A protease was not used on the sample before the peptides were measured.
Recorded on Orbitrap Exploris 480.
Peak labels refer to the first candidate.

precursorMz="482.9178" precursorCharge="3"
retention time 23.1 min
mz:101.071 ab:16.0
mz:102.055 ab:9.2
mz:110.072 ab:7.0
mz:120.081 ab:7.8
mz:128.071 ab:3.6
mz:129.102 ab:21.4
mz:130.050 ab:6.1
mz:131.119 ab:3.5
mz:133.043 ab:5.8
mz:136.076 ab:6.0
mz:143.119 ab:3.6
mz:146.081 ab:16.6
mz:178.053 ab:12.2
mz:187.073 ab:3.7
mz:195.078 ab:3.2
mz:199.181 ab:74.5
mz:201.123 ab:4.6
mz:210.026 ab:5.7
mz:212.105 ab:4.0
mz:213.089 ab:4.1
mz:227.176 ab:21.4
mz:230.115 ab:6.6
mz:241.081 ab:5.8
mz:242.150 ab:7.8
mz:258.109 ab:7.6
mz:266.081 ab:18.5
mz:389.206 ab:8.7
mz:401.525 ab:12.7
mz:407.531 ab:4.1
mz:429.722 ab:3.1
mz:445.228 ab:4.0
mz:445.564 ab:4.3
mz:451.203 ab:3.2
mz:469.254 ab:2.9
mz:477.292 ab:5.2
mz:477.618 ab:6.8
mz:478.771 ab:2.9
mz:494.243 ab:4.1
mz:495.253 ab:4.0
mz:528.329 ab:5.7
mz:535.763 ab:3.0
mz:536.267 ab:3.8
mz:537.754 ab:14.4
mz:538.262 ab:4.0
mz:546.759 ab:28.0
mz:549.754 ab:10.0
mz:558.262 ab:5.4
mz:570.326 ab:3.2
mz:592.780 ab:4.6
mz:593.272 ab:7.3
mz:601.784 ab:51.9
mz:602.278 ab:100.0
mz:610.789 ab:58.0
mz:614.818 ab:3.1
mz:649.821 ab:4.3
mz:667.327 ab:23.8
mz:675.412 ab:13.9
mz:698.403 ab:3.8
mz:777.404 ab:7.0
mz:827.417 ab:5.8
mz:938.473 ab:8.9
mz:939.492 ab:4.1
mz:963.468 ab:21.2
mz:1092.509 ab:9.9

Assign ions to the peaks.
101.071 is immonium Q | 102.055 is immonium E | 133.043 is immonium C(cam) | 187.073 is int(EG) | 199.181 is a2 | 227.176 is b2 | 230.115 is int(QE-CO) | 242.150 is int(LQ) | 258.109 is int(QE) | 266.081 is y2 | 389.206 is y7++ | 407.531 is y11+++ | 537.754 is y10-H2O++ | 546.759 is y10++ | 601.784 is y11-H2O++ | 602.278 is y11-NH3++ | 610.789 is y11++ | 667.327 is y12++ | 777.404 is y7 | 963.468 is y9 | 1092.509 is y10

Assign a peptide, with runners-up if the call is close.
LLQEGEGRLGKC[Carbamidomethyl]S (0.99)